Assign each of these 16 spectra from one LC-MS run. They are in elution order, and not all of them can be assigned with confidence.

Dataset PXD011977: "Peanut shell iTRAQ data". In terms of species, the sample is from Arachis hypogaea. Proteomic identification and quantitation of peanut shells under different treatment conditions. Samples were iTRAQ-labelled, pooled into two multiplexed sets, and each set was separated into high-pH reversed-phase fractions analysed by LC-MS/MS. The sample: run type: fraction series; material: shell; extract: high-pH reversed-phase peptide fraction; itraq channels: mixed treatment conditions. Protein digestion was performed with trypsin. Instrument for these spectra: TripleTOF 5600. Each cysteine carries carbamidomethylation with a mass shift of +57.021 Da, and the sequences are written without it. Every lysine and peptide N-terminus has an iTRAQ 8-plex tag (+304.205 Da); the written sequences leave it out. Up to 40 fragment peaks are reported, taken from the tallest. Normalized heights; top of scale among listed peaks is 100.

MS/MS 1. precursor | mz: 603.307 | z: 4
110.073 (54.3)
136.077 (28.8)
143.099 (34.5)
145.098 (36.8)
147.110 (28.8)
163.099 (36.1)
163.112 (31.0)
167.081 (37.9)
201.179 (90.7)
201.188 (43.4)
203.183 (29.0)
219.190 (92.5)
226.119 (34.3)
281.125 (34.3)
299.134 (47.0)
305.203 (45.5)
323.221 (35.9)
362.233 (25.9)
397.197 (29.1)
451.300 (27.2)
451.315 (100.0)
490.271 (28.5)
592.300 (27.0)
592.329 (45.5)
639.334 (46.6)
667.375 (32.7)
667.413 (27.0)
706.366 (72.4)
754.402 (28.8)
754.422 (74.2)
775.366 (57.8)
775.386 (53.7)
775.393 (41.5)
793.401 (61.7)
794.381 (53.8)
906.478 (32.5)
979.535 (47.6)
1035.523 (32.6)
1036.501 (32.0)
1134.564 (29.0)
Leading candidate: unknown

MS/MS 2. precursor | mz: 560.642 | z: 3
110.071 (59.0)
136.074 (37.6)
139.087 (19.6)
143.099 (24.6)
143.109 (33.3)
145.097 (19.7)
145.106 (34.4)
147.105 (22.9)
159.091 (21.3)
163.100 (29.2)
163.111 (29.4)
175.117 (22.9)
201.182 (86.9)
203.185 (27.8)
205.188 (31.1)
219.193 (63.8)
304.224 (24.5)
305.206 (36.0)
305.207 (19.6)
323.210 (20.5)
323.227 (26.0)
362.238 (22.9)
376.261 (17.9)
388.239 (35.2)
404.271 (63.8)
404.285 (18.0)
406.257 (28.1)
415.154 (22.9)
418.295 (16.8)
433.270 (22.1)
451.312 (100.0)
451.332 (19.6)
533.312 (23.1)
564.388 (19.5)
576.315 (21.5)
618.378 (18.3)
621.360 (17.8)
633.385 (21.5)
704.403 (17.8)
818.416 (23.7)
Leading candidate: no reliable match

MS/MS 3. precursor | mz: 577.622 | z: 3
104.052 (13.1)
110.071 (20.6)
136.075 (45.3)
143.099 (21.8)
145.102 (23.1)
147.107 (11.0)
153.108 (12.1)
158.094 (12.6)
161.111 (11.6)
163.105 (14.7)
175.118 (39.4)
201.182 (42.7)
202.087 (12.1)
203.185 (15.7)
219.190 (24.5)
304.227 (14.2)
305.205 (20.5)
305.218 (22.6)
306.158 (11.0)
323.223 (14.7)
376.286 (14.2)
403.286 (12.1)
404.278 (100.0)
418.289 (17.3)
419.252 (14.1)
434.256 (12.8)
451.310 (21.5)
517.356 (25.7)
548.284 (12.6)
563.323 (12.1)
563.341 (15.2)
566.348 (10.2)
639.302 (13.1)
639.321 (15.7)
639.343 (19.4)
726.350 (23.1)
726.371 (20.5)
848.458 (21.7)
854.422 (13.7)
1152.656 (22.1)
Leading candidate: VIMNN[Deamidated]QSGYLMR, probability 0.50 or VIMN[Deamidated]NQSGYLMR, probability 0.25 or VIMNNQSGYLMR picked at isotope +1, probability 0.15
Ion assignments for the first candidate: 104.052: imm. M, 136.075: imm. Y, 158.094: y1-NH3, 175.118: y1, 306.158: y2, 376.286: a1, 404.278: b1, 419.252: y3, 517.356: b2, 639.321: y5, 726.371: y6, 854.422: y7

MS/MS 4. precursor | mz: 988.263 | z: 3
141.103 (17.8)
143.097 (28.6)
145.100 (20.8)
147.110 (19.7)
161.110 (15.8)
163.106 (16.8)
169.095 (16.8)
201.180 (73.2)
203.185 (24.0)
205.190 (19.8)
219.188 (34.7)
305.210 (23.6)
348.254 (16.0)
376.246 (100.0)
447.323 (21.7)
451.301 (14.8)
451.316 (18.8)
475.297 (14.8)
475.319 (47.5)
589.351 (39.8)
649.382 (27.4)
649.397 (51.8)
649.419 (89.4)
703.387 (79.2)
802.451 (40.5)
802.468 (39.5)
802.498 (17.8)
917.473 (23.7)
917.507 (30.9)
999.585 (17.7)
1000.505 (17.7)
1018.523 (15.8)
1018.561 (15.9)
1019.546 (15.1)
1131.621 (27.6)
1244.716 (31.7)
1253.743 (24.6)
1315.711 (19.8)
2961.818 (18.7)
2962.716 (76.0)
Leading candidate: AVNNVN[Deamidated]TIIAPALIGKDPTK, probability 0.98
Ion assignments: 305.210: tag ion, 348.254: a1, 376.246: b1, 447.323: a2, 451.316: y1, 475.319: b2, 589.351: b3, 649.419: y3, 703.387: b4, 802.468: b5, 917.507: b6, 1018.561: b7, 1131.621: b8, 1244.716: b9, 1253.743: y6

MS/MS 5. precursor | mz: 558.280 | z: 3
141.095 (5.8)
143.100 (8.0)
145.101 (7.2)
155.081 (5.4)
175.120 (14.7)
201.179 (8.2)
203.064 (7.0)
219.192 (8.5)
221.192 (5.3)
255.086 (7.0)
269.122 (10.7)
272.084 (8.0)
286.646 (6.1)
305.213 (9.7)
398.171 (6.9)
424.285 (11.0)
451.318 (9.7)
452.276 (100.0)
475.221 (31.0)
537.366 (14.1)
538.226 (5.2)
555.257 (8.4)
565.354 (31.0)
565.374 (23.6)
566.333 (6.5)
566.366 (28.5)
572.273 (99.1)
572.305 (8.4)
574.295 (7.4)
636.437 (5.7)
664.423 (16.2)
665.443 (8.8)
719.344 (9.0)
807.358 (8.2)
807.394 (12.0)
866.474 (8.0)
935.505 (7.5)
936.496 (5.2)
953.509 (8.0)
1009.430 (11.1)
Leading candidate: FLVSDSFPGNER picked at isotope +1, probability 0.65
Ion assignments: 155.081: PG internal, 175.120: y1, 203.064: SD internal, 269.122: PGN internal, 286.646: y5++, 424.285: a1, 452.276: b1, 475.221: y4, 537.366: a2, 555.257: y5-NH3, 565.374: b2, 572.273: y5, 636.437: a3, 664.423: b3, 719.344: y6, 866.474: b5, 935.505: b6-H2O, 953.509: b6

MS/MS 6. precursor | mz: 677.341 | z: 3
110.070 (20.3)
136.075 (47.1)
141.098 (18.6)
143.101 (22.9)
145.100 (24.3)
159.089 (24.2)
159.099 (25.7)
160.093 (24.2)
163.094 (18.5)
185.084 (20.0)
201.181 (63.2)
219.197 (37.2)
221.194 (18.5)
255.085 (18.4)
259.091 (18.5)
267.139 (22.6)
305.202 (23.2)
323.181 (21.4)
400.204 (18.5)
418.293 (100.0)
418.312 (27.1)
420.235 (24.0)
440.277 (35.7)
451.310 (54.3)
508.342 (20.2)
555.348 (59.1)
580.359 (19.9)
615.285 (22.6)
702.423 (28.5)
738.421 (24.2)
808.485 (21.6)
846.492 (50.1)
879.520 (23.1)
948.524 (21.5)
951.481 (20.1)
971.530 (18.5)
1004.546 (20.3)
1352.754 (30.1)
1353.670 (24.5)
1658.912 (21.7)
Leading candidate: VGDSAGWTTLGNIDYR picked at isotope +1, probability 0.60
Ion assignments: 136.075: imm. Y, 159.089: imm. W, 951.481: y8

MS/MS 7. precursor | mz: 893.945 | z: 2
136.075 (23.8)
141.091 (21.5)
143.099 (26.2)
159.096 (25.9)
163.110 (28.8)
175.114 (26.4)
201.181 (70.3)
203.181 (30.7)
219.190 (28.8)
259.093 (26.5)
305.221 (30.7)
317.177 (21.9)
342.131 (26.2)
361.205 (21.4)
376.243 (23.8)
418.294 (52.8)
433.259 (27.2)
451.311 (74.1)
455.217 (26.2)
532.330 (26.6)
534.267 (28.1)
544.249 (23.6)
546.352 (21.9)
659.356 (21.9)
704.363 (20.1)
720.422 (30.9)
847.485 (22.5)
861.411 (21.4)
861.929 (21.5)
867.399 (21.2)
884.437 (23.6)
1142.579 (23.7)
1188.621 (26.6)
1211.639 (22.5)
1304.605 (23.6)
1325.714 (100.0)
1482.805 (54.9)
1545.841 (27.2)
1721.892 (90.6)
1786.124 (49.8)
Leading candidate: no confident match

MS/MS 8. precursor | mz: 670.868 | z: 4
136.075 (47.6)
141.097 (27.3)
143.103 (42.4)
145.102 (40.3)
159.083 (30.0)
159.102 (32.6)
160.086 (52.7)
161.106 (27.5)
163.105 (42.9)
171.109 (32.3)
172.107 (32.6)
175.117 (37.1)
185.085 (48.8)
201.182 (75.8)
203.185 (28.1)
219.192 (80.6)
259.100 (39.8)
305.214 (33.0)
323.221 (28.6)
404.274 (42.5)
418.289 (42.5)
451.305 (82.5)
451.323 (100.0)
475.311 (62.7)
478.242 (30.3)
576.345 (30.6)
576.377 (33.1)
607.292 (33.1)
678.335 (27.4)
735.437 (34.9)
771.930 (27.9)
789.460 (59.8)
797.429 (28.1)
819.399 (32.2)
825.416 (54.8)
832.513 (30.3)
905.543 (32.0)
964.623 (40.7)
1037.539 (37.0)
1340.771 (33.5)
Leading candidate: LGPYVATMAEVEGLEAHKR picked at isotope +1, probability 0.80
Ion assignments: 136.075: imm. Y, 175.117: y1, 418.289: b1, 475.311: b2, 735.437: b4, 771.930: y11++, 905.543: b6

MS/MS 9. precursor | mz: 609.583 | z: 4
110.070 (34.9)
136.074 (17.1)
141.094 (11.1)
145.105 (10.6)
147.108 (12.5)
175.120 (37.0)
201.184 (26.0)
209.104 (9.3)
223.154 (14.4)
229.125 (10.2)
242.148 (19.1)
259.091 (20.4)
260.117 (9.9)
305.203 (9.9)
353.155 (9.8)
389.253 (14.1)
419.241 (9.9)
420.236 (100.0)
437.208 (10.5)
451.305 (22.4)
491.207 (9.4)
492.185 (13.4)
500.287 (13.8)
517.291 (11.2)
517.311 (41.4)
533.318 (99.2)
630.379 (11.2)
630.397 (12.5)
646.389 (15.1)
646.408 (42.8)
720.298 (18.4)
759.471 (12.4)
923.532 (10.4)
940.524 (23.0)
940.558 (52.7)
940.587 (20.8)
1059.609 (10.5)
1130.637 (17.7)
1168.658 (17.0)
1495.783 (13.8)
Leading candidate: N[Deamidated]LILQGDAHIDPNVLQLTR, probability 0.99
Ion assignments: 110.070: imm. H, 175.120: y1, 209.104: AH internal, 242.148: LQ internal, 389.253: y3, 420.236: b1, 500.287: y4-NH3, 517.311: y4, 533.318: b2, 630.397: y5, 646.408: b3, 923.532: y8-NH3, 940.558: y8, 1059.609: b7, 1130.637: b8, 1168.658: y10, 1495.783: b11

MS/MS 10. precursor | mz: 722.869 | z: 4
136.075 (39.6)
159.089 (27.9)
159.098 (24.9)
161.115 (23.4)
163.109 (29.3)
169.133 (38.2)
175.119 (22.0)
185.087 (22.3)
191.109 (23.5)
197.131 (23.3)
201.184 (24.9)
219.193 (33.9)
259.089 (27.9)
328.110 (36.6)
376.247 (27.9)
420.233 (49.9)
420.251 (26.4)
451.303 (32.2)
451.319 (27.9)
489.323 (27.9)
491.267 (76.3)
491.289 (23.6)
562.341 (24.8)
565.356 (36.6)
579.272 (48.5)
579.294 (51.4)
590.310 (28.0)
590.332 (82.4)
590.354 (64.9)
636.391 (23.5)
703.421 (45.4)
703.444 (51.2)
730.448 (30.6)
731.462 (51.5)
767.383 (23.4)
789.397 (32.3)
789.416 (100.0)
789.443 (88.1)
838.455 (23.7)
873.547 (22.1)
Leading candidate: DAVILGSTNPDDWPVVDPLPSYGR picked at isotope +1, probability 0.65 or DAVILGSTN[Deamidated]PDDWPVVDPLPSYGR, probability 0.25
Ion assignments for the first candidate: 136.075: imm. Y, 159.089: imm. W, 175.119: y1, 328.110: PDD internal, 420.233: b1, 491.267: b2, 562.341: a3, 579.294: y5, 590.354: b3, 703.421: b4, 789.416: y7, 873.547: b6

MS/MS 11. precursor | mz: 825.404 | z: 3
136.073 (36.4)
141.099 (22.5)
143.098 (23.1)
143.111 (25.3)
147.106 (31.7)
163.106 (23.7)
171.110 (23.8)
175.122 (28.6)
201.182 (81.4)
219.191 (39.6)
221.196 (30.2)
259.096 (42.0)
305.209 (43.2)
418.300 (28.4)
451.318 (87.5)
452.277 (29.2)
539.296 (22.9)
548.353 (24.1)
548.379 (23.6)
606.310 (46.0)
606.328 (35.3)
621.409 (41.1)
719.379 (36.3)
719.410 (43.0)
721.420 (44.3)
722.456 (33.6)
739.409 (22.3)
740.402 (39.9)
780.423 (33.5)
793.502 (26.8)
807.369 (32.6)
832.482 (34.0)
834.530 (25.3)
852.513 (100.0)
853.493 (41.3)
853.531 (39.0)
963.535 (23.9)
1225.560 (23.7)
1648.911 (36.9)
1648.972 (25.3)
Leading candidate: WDLIMVDAPTGYYDEAPGR picked at isotope +1, probability 0.90
Ion assignments: 175.122: y1, 606.328: b2, 719.410: b3, 807.369: y7, 832.482: b4, 963.535: b5, 1225.560: y11

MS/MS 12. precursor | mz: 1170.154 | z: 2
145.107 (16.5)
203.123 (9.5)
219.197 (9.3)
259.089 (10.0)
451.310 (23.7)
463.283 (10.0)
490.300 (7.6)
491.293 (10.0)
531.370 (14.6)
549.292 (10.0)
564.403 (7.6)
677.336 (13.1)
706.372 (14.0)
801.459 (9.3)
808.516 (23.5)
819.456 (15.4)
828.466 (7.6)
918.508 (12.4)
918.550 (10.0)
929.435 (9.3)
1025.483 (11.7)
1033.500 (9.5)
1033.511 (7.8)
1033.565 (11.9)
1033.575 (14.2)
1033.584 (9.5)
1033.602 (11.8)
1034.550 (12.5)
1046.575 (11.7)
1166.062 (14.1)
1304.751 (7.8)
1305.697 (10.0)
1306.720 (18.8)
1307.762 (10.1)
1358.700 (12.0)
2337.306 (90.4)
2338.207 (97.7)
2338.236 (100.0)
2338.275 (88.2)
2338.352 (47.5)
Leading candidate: WNTIVDPLNGDPFIK picked at isotope +2, probability 0.98
Ion assignments: 451.310: y1, 491.293: b1, 564.403: y2, 706.372: b3, 801.459: b4-H2O, 808.516: y4, 819.456: b4, 918.550: b5, 1033.565: b6, 1304.751: y9, 2337.306: precursor

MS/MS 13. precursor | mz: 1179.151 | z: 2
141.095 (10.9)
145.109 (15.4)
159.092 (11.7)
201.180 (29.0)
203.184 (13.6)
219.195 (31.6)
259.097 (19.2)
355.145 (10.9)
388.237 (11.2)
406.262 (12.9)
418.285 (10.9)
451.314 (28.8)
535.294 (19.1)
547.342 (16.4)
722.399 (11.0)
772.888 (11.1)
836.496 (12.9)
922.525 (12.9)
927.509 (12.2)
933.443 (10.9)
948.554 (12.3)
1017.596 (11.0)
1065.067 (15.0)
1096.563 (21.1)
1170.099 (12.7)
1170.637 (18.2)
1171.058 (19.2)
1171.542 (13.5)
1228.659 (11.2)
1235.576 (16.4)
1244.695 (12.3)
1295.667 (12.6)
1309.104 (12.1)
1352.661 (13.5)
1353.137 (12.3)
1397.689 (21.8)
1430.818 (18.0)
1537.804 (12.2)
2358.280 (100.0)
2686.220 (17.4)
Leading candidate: LEQLLN[Deamidated]LDVSPYTDK, probability 0.35 or LEQ[Deamidated]LLNLDVSPYTDK, probability 0.15
Ion assignments for the first candidate: 451.314: y1, 547.342: b2, 927.509: y5, 1096.563: y7-NH3, 1170.637: precursor-NH3++, 1228.659: y8, 1244.695: b8, 1430.818: b10

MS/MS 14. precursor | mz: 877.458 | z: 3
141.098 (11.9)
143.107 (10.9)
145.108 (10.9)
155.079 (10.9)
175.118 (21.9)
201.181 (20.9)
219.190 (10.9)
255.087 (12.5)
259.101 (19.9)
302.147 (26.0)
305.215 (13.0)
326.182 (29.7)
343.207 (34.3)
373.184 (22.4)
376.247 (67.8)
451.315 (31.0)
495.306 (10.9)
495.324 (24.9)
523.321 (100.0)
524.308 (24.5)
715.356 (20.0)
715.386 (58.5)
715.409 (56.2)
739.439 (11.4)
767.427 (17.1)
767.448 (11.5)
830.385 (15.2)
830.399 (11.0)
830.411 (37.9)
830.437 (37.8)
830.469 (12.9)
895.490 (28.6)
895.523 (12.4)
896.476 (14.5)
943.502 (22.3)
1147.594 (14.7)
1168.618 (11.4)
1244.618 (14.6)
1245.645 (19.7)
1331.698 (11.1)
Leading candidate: AFPFQFGSISPGFIN[Deamidated]GMAIPAR, probability 0.99
Ion assignments: 155.079: PG internal, 175.118: y1, 302.147: PGF internal, 326.182: y3-NH3, 343.207: y3, 373.184: PFQ internal, 376.247: b1, 495.324: a2, 523.321: b2, 715.386: y7, 739.439: a4, 767.448: b4, 830.411: y8, 895.490: b5, 943.502: y9, 1147.594: y11, 1168.618: b8-H2O, 1244.618: y12, 1331.698: y13

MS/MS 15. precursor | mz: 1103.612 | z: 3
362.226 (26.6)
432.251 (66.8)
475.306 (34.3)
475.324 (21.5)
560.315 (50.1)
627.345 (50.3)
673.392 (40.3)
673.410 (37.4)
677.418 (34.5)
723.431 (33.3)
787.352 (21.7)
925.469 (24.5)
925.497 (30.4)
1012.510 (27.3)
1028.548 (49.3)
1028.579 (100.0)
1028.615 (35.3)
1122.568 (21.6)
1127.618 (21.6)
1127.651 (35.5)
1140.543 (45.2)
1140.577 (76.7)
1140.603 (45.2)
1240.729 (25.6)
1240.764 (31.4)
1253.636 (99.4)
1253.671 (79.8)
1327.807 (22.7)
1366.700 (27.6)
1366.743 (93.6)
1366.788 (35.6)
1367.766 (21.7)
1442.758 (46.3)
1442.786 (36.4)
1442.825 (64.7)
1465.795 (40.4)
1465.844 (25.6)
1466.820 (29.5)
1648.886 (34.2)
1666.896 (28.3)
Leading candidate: GLFTSDSQLLVNSVTNSLVNQLLQGSLR picked at isotope +1, probability 0.55 or GLFTSDSQLLVNSVTN[Deamidated]SLVNQLLQGSLR, probability 0.45
Ion assignments for the first candidate: 362.226: b1, 432.251: y4, 475.324: b2, 560.315: y5, 673.392: y6, 723.431: b4, 925.497: b6, 1012.510: b7, 1028.579: y9, 1122.568: b8-H2O, 1127.651: y10, 1140.577: b8, 1240.729: y11, 1253.671: b9, 1366.743: b10, 1465.844: b11, 1648.886: b13-H2O, 1666.896: b13

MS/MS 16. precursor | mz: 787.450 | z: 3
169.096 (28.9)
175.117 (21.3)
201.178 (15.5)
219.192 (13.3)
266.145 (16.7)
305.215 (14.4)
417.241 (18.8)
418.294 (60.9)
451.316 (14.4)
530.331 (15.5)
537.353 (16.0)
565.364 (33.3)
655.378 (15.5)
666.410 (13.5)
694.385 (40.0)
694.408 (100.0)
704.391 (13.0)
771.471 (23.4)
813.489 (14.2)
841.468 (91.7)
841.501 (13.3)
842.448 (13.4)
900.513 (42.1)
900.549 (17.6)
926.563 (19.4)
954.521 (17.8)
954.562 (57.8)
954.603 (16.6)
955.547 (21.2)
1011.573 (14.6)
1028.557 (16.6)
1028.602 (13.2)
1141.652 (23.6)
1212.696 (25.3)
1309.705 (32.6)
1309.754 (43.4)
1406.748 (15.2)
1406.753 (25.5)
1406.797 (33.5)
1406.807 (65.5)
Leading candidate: LFEFLPPAIQEQLLLER, probability 0.75
Ion assignments: 169.096: PA internal, 175.117: y1, 305.215: tag ion, 417.241: y3, 418.294: b1, 530.331: y4, 565.364: b2, 655.378: y11++, 666.410: a3, 694.408: b3, 771.471: y6, 841.468: b4, 900.513: y7, 926.563: a5, 954.562: b5, 1028.557: y8, 1141.652: y9, 1212.696: y10, 1309.754: y11, 1406.797: y12